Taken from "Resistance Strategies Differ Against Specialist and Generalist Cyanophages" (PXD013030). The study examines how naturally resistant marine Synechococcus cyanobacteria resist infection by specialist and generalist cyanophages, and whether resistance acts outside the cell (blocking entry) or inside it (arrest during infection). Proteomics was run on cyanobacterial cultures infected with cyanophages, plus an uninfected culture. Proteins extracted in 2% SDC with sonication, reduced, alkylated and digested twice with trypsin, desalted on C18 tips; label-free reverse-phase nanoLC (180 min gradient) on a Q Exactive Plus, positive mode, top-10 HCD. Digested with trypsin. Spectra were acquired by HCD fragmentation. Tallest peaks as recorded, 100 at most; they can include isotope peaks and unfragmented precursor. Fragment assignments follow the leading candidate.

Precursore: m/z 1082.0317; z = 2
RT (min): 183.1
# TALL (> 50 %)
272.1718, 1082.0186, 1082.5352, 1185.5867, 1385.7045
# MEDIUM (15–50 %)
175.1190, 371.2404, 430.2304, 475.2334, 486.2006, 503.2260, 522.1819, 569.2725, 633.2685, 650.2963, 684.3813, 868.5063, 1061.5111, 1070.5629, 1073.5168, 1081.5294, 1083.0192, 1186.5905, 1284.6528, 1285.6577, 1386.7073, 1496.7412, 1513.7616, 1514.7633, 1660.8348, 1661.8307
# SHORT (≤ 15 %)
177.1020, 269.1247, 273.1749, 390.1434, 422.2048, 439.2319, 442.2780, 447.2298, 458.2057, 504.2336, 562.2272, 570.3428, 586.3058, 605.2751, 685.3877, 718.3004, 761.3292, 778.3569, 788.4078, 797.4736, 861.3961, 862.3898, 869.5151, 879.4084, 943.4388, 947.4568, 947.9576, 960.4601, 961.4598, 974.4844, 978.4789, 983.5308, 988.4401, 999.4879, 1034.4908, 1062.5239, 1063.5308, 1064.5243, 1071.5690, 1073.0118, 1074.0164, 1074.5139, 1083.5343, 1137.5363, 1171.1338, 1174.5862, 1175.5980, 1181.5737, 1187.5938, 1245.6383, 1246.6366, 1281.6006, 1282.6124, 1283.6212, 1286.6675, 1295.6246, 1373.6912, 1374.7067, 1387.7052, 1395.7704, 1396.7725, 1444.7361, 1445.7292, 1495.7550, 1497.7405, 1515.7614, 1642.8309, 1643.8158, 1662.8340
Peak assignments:
| m/z | ion |
|---|---|
| 175.1190 | y1 |
| 272.1718 | y2 |
| 371.2404 | y3 |
| 442.2780 | y4 |
| 570.3428 | y5 |
| 684.3813 | y6 |
| 797.4736 | y7 |
| 868.5063 | y8 |
| 983.5308 | y9 |
| 1070.5629 | y10 |
| 1185.5867 | y11 |
| 1284.6528 | y12 |
| 1385.7045 | y13 |
| 1513.7616 | y14 |
| 1660.8348 | y15 |
| 390.1434 | b4 |
| 503.2260 | b5 |
| 650.2963 | b6 |
| 778.3569 | b7 |
| 879.4084 | b8 |
| 978.4789 | b9 |
| 1495.7550 | y14-H2O |
| 1496.7412 | y14-NH3 |
| 1642.8309 | y15-H2O |
| 439.2319 | b5-CH4SO |
| 486.2006 | b5-NH3 |
| 633.2685 | b6-NH3 |
| 761.3292 | b7-NH3 |
| 861.3961 | b8-H2O |
| 960.4601 | b9-H2O |
| 475.2334 | a5 |
| 1073.5168 | parent-NH3^2+ |
| 273.1749 | y2 13C |
| 504.2336 | b5 13C |
| 685.3877 | y6 13C |
| 869.5151 | y8 13C |
| 961.4598 | b9-H2O 13C |
| 1071.5690 | y10 13C |
| 1074.0164 | parent-NH3^2+ 13C |
| 1074.5139 | parent-NH3^2+ 13C2 |
| 1186.5905 | y11 13C |
| 1187.5938 | y11 13C2 |
| 1285.6577 | y12 13C |
| 1286.6675 | y12 13C2 |
| 1386.7073 | y13 13C |
| 1387.7052 | y13 13C2 |
| 1497.7405 | y14-NH3 13C |
| 1514.7633 | y14 13C |
| 1515.7614 | y14 13C2 |
| 1661.8307 | y15 13C |
| 1662.8340 | y15 13C2 |
First choice: AGM[Oxidation]NLFQTVDSDALNQAVPR - very strong, 99%
PTMs: oxidation on M3
Formula: C91H147N27O32S
Precursor mass error: +2.9 ppm
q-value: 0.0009